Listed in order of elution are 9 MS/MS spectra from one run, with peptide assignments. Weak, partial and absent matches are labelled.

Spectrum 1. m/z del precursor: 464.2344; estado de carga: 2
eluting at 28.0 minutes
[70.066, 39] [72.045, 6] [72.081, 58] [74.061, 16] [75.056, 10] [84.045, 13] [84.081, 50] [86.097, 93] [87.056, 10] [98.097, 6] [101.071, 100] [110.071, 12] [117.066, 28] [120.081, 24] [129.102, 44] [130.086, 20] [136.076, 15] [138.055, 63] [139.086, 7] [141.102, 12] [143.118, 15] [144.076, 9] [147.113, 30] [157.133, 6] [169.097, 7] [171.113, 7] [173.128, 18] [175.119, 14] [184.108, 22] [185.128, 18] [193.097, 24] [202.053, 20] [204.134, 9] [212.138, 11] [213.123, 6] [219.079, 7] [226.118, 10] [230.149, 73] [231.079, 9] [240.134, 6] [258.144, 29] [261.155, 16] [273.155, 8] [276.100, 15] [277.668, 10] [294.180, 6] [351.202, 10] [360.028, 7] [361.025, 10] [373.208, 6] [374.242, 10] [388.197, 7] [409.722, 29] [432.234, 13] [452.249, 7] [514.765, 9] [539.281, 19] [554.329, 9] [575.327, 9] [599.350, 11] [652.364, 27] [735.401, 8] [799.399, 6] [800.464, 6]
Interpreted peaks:
  74.061 imm. T
  84.081 imm. K-NH3
  86.097 imm. L/I
  101.071 a1
  120.081 imm. F
  129.102 y1-H2O
  130.086 y1-NH3
  147.113 y1
  276.100 b2
  294.180 y2
  351.202 y3
  432.234 parent-CH4SO^2
  452.249 y4
  539.281 y5
  652.364 y6
  735.401 y7-CH4SO
  799.399 y7
Proposed sequence: [+57.0215]-AM[+15.9949]LSTGFK
Confidence in the match: likely, 75%
Lower-ranked matches: none of these (unlikely, 25%)

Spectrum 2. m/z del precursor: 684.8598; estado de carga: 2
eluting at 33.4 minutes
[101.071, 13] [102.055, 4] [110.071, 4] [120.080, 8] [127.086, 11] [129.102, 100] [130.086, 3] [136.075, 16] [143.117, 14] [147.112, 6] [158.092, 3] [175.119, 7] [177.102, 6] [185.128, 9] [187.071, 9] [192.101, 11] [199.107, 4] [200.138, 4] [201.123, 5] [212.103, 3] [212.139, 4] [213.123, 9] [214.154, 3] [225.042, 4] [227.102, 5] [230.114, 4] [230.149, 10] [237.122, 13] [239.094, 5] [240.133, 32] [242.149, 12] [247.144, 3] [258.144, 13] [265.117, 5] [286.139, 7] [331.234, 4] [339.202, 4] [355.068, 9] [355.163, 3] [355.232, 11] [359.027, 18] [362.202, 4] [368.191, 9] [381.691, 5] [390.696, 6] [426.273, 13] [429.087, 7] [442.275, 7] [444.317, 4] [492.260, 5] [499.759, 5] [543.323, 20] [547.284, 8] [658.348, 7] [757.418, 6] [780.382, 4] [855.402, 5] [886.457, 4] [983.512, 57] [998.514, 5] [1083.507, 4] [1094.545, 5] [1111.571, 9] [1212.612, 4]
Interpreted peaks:
  101.071 imm. Q
  102.055 imm. E
  129.102 a1
  158.092 y1-NH3
  175.119 y1
  199.107 internal TP
  212.103 internal TQ-H2O
  227.102 internal PE
  230.114 internal TQ
  230.149 a2
  240.133 b2-H2O
  258.144 b2
  368.191 b3-H2O
  442.275 y4
  492.260 y9^2
  543.323 y5
  547.284 y10-H2O^2
  658.348 y6
  757.418 y7
  886.457 y8
  983.512 y9
  1094.545 y10-NH3
  1111.571 y10
  1212.612 y11
Proposed sequence: [+57.0215]-VTQPEVDTPLGR
Confidence in the match: probable, 85%
Lower-ranked matches: none of these (unlikely, 15%)

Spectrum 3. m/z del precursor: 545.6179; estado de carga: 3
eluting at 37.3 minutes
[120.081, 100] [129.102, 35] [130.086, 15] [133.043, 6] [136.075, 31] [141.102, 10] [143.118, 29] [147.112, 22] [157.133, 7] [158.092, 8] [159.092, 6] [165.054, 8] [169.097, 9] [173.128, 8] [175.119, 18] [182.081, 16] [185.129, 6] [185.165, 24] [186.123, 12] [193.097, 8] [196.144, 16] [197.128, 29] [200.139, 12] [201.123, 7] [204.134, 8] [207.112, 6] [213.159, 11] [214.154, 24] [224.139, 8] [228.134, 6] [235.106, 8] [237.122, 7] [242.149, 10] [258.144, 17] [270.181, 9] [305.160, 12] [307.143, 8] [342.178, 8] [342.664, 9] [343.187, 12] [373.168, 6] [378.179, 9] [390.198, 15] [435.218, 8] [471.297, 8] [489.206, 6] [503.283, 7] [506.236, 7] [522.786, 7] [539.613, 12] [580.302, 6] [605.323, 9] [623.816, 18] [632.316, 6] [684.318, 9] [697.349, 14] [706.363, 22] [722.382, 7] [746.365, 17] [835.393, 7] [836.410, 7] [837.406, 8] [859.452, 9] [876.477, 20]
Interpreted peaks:
  120.081 imm. F
  129.102 y1-H2O
  130.086 y1-NH3
  147.112 y1
  214.154 a2
  224.139 b2-H2O
  242.149 b2
  258.144 y2-H2O
  373.168 y3-NH3
  390.198 y3
  503.283 y4
  522.786 y8^2
  539.613 parent-H2O^3
  580.302 y9^2
  623.816 y10^2
  697.349 y11^2
  746.365 y6
  859.452 y7
Proposed sequence: QLFSDK[+57.0215]LNEINEK
Confidence in the match: likely, 65%
Lower-ranked matches: QLFSD[+57.0215]KLNEINEK (unlikely, 10%); none of these (unlikely, 25%)
Same sequence; the site is what is uncertain.

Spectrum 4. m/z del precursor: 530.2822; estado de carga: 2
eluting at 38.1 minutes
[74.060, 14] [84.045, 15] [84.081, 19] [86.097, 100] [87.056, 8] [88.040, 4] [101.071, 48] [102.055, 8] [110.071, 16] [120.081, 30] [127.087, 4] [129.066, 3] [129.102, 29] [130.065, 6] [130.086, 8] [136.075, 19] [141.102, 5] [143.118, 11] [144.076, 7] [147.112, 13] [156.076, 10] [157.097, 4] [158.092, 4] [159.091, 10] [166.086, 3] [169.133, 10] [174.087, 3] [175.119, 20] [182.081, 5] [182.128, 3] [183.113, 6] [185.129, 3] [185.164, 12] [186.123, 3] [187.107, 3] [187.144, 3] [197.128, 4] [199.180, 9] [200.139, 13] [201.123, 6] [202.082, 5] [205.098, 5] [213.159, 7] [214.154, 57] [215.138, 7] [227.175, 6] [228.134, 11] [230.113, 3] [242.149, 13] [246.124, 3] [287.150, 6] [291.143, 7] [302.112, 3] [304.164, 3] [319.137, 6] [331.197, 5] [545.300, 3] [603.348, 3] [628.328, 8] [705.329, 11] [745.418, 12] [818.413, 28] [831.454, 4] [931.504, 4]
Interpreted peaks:
  74.060 imm. T
  84.045 imm. Q-NH3
  86.097 imm. L/I
  88.040 imm. D
  101.071 a1
  129.066 b1
  158.092 y1-NH3
  159.091 imm. W
  175.119 y1
  187.144 internal LT-CO
  197.128 internal LT-H2O
  199.180 internal IL-CO
  214.154 a2
  215.138 internal LT
  227.175 internal IL
  230.113 internal TQ
  242.149 b2
  302.112 internal WD
  705.329 y5
  818.413 y6
  931.504 y7
Proposed sequence: [+57.0215]-AILTQWDR
Confidence in the match: unlikely, 35%
Lower-ranked matches: none of these (likely, 65%)

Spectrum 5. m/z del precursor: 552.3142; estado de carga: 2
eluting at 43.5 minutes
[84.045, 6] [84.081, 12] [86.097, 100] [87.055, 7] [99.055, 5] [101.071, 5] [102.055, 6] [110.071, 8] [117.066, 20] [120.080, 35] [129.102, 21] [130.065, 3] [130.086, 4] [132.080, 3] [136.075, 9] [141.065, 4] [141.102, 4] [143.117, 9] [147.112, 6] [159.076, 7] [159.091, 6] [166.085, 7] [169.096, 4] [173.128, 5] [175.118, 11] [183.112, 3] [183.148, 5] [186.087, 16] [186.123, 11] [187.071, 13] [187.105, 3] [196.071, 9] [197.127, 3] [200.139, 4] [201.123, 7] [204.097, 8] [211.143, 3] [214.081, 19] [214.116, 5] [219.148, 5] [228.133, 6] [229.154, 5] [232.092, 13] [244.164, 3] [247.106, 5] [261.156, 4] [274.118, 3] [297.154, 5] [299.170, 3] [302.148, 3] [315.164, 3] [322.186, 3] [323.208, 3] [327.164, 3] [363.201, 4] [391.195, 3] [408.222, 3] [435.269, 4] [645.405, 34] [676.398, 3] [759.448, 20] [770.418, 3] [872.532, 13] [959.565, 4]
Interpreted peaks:
  86.097 imm. L/I
  87.055 imm. N
  117.066 a1
  120.080 imm. F
  173.128 internal SL-CO
  175.118 y1
  183.112 internal SL-H2O
  183.148 internal PI-CO
  200.139 internal LN-CO
  201.123 internal SL
  204.097 a2
  211.143 internal PI
  214.081 b2-H2O
  228.133 internal LN
  232.092 b2
  297.154 internal SLN-H2O
  315.164 internal SLN
  322.186 y2
  323.208 y5^2
  327.164 b3-H2O
  435.269 y3
  645.405 y5
  759.448 y6
  872.532 y7
  959.565 y8
Proposed sequence: [+57.0215]-SSLNPILFR
Confidence in the match: probable, 85%
Lower-ranked matches: none of these (unlikely, 15%)

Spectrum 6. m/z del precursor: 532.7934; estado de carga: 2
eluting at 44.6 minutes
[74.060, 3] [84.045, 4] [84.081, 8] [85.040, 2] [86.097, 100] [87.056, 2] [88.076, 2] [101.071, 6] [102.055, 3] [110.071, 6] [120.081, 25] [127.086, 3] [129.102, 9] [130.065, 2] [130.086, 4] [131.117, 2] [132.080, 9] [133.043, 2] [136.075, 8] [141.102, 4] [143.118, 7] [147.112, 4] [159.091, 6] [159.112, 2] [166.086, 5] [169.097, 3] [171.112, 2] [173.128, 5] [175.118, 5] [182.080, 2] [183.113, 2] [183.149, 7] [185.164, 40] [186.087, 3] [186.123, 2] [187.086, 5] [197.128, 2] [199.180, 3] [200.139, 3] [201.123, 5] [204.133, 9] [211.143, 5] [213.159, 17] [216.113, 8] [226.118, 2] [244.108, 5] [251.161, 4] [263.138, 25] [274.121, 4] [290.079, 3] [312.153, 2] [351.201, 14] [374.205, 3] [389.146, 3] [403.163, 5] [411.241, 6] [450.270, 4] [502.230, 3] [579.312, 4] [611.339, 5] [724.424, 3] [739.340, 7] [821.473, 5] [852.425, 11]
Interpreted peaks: none
Proposed sequence: unidentified

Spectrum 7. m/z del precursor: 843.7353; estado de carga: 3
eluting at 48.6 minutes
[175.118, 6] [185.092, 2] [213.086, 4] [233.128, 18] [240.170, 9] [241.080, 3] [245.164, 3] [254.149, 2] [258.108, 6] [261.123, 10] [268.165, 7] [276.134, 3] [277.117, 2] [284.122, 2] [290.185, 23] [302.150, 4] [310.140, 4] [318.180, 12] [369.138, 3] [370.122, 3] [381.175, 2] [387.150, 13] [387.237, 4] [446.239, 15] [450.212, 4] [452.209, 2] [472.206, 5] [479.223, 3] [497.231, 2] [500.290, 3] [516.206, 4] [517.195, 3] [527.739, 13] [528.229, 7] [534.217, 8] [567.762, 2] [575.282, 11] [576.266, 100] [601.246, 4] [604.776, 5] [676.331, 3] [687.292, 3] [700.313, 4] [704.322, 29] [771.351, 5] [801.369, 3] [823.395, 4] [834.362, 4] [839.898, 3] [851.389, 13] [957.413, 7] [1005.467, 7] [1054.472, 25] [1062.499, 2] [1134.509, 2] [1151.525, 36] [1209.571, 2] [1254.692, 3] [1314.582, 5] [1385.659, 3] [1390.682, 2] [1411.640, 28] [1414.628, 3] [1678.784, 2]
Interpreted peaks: none
Proposed sequence: not identified

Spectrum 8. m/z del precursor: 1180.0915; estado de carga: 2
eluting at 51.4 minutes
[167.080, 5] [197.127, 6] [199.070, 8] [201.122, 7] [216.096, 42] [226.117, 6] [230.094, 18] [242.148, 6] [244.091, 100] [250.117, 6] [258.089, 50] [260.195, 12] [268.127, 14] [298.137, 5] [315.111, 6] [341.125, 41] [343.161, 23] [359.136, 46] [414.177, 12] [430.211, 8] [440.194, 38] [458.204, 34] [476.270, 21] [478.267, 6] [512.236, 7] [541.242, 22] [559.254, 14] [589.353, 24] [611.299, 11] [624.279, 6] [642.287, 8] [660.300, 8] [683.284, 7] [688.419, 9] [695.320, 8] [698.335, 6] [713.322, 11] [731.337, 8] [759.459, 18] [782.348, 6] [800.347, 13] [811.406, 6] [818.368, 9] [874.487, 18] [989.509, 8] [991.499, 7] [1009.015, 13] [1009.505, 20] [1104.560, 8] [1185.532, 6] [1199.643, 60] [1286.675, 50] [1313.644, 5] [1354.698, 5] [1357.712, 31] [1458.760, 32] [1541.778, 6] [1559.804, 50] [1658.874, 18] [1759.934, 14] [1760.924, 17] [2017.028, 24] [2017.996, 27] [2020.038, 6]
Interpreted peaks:
  197.127 internal VP
  201.122 internal TV
  216.096 a2
  230.094 internal PC[+57.0215]-CO
  244.091 b2
  258.089 internal PC[+57.0215]
  260.195 y2
  341.125 internal PC[+57.0215]T-H2O
  343.161 b3
  359.136 internal PC[+57.0215]T
  458.204 internal VPC[+57.0215]T
  476.270 y4
  559.254 internal PC[+57.0215]TVT
  589.353 y5
  611.299 internal PLDDAV
  660.300 internal PC[+57.0215]TVTT
  683.284 b6-H2O
  688.419 y6
  759.459 y7
  782.348 b7-H2O
  800.347 b7
  874.487 y8
  989.509 y9
  1009.015 y19^2
  1199.643 y11
  1286.675 y12
  1357.712 y13
  1458.760 y14
  1559.804 y15
  1658.874 y16
  1759.934 y17
  1760.924 y17 iso1
Proposed sequence: [+57.0215]-GEVPC[+57.0215]TVTTASPLDDAVLSELK
Confidence in the match: likely, 65%
Lower-ranked matches: GE[+57.0215]VPC[+57.0215]TVTTASPLDDAVLSELK (unlikely, 5%); none of these (unlikely, 30%)
Same sequence; the site is what is uncertain.

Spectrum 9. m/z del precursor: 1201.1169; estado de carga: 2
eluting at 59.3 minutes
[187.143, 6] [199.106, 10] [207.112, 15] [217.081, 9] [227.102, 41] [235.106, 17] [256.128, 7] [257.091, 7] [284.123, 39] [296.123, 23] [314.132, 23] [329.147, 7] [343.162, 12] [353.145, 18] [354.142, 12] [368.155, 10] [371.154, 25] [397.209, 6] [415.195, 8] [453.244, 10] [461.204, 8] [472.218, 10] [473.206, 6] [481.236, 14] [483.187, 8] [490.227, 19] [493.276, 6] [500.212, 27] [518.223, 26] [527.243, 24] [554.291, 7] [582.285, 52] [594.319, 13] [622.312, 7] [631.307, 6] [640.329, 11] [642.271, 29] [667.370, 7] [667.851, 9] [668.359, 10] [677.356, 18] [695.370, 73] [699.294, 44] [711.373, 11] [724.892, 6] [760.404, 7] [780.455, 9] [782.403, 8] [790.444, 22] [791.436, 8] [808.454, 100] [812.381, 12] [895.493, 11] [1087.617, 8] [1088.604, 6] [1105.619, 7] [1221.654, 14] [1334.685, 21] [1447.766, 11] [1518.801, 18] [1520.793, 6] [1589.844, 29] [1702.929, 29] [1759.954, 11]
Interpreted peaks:
  187.143 a2
  199.106 internal PE-CO
  207.112 internal SF-CO
  217.081 internal ES
  227.102 internal PE
  235.106 internal SF
  284.123 internal GPE
  296.123 internal PES-H2O
  314.132 internal PES
  329.147 y2
  343.162 internal IND
  368.155 internal THE
  371.154 internal GPES
  397.209 internal IGPE
  453.244 b4
  461.204 internal PESF
  481.236 internal ITHE
  493.276 internal HELL
  527.243 internal PSIND
  554.291 a5
  582.285 b5
  640.329 internal PSINDI
  642.271 y5
  667.370 a6
  667.851 b12^2
  668.359 b12^2 iso1
  677.356 b6-H2O
  695.370 b6
  699.294 y6
  780.455 a7
  790.444 b7-H2O
  808.454 b7
  812.381 y7
  1087.617 b10-H2O
  1105.619 b10
  1334.685 b12
  1447.766 b13
  1518.801 b14
  1589.844 b15
  1702.929 b16
  1759.954 b17
Proposed sequence: TITHELLPSINDIAAIGPESFY
Confidence in the match: confident, 99%

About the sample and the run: Experimental condition: material: liver. The peptides come from proteins digested with trypsin. Fragment ions were generated by HCD.